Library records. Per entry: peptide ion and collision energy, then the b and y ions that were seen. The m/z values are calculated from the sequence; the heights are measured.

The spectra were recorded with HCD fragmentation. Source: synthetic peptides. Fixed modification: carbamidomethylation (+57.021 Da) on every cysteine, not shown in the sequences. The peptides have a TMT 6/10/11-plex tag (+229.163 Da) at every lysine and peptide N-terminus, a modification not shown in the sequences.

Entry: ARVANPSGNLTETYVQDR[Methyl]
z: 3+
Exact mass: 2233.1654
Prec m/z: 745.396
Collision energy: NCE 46
189.135; 100% [y1]
229.158; 22% [b2^2]
278.692; 3% [b3^2]
301.207; 11% [b1]
304.162; 9% [y2]
314.211; 5% [b4^2]
371.232; 34% [b5^2]
419.758; 18% [b6^2]
432.220; 16% [y3]
457.308; 12% [b2]
463.274; 21% [b7^2]
491.785; 30% [b8^2]
531.289; 17% [y4]
548.807; 71% [b9^2]
556.377; 5% [b3]
605.349; 10% [b10^2]
627.414; 10% [b4]
655.873; 7% [b11^2]
694.352; 13% [y5]
720.394; 5% [b12^2]
741.457; 28% [b5]
795.400; 17% [y6]
924.442; 9% [y7]
982.563; 6% [b8]
1025.490; 10% [y8]
1096.606; 15% [b9]
1138.574; 1% [y9]
1309.638; 1% [y11]
1493.723; 2% [y13]

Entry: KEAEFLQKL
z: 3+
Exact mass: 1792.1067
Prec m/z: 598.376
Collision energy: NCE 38
294.218; 9% [b1^2]
358.739; 44% [b2^2]
394.258; 25% [b3^2]
458.779; 100% [b4^2]
489.360; 40% [y2]
532.313; 77% [b5^2]
587.428; 4% [b1]
588.855; 49% [b6^2]
617.418; 50% [y3]
652.884; 38% [b7^2]
716.471; 4% [b2]
730.502; 22% [y4]
787.508; 2% [b3]
877.571; 16% [y5]
916.550; 10% [b4]
1006.613; 5% [y6]
1063.619; 9% [b5]
1077.651; 6% [y7]
1176.703; 6% [b6]
1206.693; 3% [y8]
1304.761; 4% [b7]

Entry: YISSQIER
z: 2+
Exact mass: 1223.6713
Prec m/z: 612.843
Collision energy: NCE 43
175.119; 100% [y1]
304.162; 8% [y2]
393.234; 35% [b1]
417.246; 3% [y3]
506.318; 16% [b2]
593.350; 14% [b3]
632.336; 3% [y5]
680.382; 12% [b4]
719.368; 8% [y6]
808.440; 16% [b5]
832.452; 8% [y7]
921.524; 2% [b6]
1050.567; 3% [b7]

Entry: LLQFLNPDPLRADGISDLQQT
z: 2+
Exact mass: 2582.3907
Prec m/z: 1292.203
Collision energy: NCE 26
248.124; 4% [y2]
343.254; 18% [b1]
376.183; 8% [y3]
456.338; 18% [b2]
489.267; 6% [y4]
584.397; 12% [b3]
604.294; 4% [y5]
691.326; 4% [y6]
731.465; 14% [b4]
844.549; 24% [b5]
861.431; 34% [y8]
861.991; 48% [b13^2]
947.043; 6% [b15^2]
958.592; 44% [b6]
1048.073; 66% [b17^2]
1104.615; 12% [b18^2]
1168.644; 26% [b19^2]
1170.672; 100% [b8]
1232.673; 52% [b20^2]
1413.733; 60% [y13]
1625.813; 6% [y15]
1722.974; 8% [b13]

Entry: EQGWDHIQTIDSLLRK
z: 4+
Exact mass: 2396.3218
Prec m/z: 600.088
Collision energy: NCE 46
178.130; 4% [y2^3]
266.692; 1% [y2^2]
323.234; 1% [y3^2]
359.213; 26% [b1]
376.276; 28% [y1]
379.776; 2% [y4^2]
423.292; 44% [y5^2]
480.806; 4% [y6^2]
487.271; 23% [b2]
491.733; 25% [b6^2]
532.377; 2% [y2]
537.348; 4% [y7^2]
544.293; 36% [b3]
548.275; 3% [b7^2]
587.871; 12% [y8^2]
612.304; 4% [b8^2]
645.461; 2% [y3]
651.901; 16% [y9^2]
708.443; 8% [y10^2]
730.372; 14% [b4]
758.545; 1% [y4]
845.399; 100% [b5]
845.577; 7% [y5]
927.525; 3% [y13^2]
960.604; 4% [y6]
982.458; 6% [b6]
1073.688; 2% [y7]
1174.736; 2% [y8]
1302.794; 1% [y9]

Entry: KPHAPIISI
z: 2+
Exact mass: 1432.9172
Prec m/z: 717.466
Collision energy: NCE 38
219.134; 6% [y2]
332.218; 3% [y3]
446.792; 100% [b4^2]
495.318; 59% [b5^2]
542.355; 7% [y5]
551.860; 96% [b6^2]
587.428; 43% [b1]
608.403; 32% [b7^2]
613.392; 2% [y6]
651.919; 8% [b8^2]
684.481; 1% [b2]
821.540; 16% [b3]
847.504; 6% [y8]
892.577; 16% [b4]
1102.714; 2% [b6]

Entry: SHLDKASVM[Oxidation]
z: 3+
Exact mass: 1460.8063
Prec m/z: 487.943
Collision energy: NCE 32
166.053; 67% [y1]
227.634; 10% [b2^2]
265.122; 19% [y2]
284.176; 5% [b3^2]
317.202; 8% [b1]
341.690; 27% [b4^2]
352.154; 2% [y3]
454.261; 49% [b2]
520.319; 35% [b5^2]
555.837; 56% [b6^2]
567.345; 5% [b3]
599.353; 100% [b7^2]
648.887; 35% [b8^2]
682.372; 20% [b4]
780.449; 2% [y5]
895.476; 5% [y6]